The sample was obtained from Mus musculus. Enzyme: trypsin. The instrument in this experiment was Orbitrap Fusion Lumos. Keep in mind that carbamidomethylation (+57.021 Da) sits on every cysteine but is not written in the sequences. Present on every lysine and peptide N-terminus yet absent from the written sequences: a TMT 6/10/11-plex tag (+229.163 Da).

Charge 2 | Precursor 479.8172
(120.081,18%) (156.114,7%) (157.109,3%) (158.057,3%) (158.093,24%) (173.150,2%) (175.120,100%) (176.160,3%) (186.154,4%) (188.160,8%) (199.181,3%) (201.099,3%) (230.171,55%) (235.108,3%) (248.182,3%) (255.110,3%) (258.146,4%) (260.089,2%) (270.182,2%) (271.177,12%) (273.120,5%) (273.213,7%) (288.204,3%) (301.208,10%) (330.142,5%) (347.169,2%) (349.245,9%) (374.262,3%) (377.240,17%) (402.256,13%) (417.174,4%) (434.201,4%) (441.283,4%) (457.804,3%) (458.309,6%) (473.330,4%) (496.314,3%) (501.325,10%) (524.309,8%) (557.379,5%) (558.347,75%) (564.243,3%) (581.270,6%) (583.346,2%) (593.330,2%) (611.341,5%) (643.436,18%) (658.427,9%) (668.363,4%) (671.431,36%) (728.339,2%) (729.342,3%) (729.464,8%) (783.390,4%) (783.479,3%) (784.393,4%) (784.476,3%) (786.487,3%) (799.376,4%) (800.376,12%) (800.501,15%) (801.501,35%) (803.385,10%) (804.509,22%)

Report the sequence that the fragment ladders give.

Precursor m/z 479.8172 at 2+ works out to 957.620 Da neutral mass.

Take water plus a proton (19.018) as the start and read the y series from the C-terminus:
y1 175.120: +156.102 = R
y2 288.204: +113.084 = L/I
y4 458.309: +170.105 = a gap that fits A + V, or G + L/I (order open)
y5 557.379: +99.070 = V
y6 658.427: +101.048 = T
MH+ exceeds the last y ion by 300.20, corresponding to A with the terminal +229.16

b series (read from the N-terminus; start 1.007, a proton):
b1 301.208: +300.201 = A with the terminal +229.16
b2 402.256: +101.048 = T
b3 501.325: +99.069 = V
b4 558.347: +57.022 = G
b5 671.431: +113.084 = L/I
Subtract the last b ion from the whole peptide (MH+, less water): 269.19 = a gap that fits L/I + R (order open)

For the matched peptide, ATVGLIR, the calculated mass is 957.617 Da. The masses do not tell L from I, so that choice is not read from the ladders.

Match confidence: 0.99
Peak labels: 157.109 y1-H2O, 158.093 y1-NH3, 175.120 y1, 230.171 whole tag, 258.146 internal TVG, 270.182 internal VGL, 271.177 y2-NH3, 273.213 a1, 288.204 y2, 301.208 b1, 374.262 a2, 402.256 b2, 441.283 y4-NH3, 458.309 y4, 473.330 a3, 501.325 b3, 557.379 y5, 558.347 b4, 643.436 a5, 658.427 y6, 671.431 b5